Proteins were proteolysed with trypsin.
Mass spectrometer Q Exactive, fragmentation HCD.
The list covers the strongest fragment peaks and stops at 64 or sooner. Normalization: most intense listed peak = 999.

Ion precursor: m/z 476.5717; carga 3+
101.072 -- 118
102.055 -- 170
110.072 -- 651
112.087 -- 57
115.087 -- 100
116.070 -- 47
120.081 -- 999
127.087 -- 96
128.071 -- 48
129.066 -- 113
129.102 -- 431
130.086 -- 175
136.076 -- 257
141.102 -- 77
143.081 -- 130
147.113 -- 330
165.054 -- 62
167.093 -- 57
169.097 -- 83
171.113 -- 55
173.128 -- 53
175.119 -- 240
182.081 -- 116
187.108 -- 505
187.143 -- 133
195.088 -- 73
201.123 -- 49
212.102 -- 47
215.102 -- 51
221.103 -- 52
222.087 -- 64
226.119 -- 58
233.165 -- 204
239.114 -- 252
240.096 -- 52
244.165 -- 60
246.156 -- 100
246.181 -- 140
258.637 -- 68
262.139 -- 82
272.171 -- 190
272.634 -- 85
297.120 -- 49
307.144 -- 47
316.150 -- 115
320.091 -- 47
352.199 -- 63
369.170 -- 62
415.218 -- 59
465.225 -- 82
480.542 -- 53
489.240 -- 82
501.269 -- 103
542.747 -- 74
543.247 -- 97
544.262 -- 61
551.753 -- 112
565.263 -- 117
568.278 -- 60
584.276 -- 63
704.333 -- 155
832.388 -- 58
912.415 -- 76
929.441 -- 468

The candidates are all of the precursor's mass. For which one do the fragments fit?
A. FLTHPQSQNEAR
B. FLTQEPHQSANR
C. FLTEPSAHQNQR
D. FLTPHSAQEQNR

A
Count the b and y ions that match: 8 for A, 2 for B, 2 for C and 3 for D.

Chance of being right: 0.99
Assigned peaks: immonium F at 120.08 | immonium H at 110.07 | y8 at 929.44 | y1 at 175.12 | a2 at 233.17 | immonium E at 102.06 | y6 at 704.33 | immonium Q at 101.07 | y2 at 246.16 | y8^2 at 465.23 | y4 at 489.24 | y8-NH3 at 912.42 | internal LTH at 352.20 | y10^2 at 584.28 | y7 at 832.39 | immonium R-NH3 at 112.09